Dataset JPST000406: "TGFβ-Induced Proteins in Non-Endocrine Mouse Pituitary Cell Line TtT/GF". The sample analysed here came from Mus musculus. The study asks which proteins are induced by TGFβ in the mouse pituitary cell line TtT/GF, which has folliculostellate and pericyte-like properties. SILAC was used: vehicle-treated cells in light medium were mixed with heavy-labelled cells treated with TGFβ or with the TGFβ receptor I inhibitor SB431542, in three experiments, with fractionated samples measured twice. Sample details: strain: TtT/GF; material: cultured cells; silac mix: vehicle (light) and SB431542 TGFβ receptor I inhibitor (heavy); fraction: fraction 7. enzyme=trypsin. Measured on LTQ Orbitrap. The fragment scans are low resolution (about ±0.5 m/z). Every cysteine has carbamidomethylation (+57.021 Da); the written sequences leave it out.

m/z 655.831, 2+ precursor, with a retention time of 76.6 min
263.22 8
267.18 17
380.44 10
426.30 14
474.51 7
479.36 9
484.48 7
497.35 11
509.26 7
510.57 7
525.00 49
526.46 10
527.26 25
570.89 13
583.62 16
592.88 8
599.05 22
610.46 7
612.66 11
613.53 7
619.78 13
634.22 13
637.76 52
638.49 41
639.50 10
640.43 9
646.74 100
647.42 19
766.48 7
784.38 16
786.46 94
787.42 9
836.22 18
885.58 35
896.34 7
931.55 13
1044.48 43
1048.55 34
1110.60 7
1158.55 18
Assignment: FDYVMQFLNK[Label:13C(6)] (99%)
Monoisotopic mass: 1309.6472 Da
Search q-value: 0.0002
From protein: Glutaminase kidney isoform, mitochondrial (Gls, D3Z7P3)
Order not shown by the fragments: F1-D2, M5-Q6
Fragment annotation: 646.74: p-H2O(2+), 786.46: y6, 525.00: y8(2+), 1044.48: b8, 885.58: y7, 1048.55: y8, 527.26: y4, 1158.55: b9, 267.18: y2, 784.38: b6, 426.30: b3, 931.55: b7, 497.35: a4, 380.44: y3, 787.42: y6 iso1, 263.22: b2, 509.26: y4-H2O, 766.48: b6-H2O